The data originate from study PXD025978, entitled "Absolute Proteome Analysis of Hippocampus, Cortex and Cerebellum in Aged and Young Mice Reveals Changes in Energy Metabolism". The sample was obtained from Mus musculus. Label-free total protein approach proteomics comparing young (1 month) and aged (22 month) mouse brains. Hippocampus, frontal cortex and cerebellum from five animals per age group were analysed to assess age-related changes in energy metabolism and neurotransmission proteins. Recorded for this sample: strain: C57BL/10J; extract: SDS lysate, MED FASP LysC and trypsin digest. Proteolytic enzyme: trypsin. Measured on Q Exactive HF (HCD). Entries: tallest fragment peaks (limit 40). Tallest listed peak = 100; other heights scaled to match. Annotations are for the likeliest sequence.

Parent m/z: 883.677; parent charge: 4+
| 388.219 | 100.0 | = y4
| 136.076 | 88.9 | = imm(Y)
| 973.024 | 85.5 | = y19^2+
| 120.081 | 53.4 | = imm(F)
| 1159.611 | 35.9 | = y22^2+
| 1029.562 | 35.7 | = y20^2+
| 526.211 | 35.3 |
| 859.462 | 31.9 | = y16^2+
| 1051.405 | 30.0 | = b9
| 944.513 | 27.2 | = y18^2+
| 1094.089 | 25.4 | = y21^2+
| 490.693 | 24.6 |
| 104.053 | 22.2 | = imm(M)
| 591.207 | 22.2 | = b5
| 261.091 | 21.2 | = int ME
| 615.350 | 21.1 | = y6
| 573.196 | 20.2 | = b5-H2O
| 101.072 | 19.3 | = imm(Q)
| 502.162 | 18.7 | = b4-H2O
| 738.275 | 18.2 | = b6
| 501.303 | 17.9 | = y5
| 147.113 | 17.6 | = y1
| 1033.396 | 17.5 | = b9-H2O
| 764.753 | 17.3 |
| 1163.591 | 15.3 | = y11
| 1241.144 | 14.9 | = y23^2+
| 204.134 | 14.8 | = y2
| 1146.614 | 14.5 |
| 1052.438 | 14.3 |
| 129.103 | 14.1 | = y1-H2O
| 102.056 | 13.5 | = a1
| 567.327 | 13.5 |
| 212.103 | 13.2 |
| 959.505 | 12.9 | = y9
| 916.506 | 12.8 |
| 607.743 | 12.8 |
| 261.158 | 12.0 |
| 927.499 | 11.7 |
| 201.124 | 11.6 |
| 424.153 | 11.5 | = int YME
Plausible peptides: {"EM(ox)QDAFQNAYMELGGLGERVLGFCQLNLPSGK": "99%"}
Modified residues: oxidation on M2 | Molecular formula: C153H239N41O49S3 | Calculated mass: 3530.6632 Da | Intensity explained: 81% | Bond coverage: 16 of 31 | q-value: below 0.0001 | Source protein: Sodium/potassium-transporting ATPase subunit alpha-2 (Atp1a2, Q6PIE5) | Species: Mus musculus | Neutral mass: 3530.679 Da | Stretches of unproven order: E1-A5, Q7-A9, G15-L16, G17-L21, G22-F23, C24-L26, P29-S30